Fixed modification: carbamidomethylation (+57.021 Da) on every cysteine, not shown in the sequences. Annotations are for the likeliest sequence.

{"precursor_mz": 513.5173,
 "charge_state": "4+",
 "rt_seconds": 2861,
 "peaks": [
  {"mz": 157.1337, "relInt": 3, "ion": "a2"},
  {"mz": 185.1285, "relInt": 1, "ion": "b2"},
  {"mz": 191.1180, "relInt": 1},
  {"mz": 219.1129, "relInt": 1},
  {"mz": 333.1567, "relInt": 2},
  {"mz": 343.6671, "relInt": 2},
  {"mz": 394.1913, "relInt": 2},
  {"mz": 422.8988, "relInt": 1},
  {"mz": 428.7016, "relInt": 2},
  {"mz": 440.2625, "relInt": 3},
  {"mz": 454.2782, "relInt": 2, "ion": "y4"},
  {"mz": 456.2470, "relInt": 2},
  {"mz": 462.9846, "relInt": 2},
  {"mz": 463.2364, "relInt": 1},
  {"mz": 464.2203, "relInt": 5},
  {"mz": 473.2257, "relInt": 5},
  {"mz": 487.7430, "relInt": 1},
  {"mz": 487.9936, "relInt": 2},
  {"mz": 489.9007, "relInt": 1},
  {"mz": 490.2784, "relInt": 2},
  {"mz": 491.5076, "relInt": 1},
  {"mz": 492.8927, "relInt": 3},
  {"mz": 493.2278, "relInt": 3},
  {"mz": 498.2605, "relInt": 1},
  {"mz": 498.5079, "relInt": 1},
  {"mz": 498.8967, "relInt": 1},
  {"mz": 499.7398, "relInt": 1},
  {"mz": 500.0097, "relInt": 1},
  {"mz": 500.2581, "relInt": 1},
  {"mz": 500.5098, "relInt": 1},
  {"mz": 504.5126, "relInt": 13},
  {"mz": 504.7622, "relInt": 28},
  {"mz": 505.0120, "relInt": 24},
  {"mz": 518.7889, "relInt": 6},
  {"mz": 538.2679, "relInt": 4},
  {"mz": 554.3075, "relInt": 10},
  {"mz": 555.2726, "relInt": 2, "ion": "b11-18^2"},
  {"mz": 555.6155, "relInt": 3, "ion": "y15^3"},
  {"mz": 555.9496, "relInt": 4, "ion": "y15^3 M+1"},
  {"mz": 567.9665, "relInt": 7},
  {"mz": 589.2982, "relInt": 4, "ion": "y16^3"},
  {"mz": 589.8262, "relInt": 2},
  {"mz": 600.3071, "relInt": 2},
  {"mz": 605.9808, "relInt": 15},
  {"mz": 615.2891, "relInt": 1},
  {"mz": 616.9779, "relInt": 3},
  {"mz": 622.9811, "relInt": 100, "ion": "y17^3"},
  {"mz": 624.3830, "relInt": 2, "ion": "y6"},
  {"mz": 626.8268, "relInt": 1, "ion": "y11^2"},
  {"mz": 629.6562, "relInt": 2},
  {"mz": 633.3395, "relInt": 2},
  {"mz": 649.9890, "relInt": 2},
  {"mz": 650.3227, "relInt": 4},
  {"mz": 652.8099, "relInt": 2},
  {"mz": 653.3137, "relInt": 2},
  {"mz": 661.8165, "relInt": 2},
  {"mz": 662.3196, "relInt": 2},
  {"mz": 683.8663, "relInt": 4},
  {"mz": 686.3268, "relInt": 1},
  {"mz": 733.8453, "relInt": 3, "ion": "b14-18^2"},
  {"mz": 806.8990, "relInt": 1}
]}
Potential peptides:
- AITTGAHFAEQWNGLVAHK	fair

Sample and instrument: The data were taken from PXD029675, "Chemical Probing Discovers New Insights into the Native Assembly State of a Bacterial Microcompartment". Sample organism: Salmonella enterica subsp. enterica serovar Typhimurium str. LT2. Sample details: strain: LT2; treatment: DSSO cross-linker. Cleavage enzyme: trypsin. MS2 spectra: CID, acquired on Orbitrap Fusion Lumos.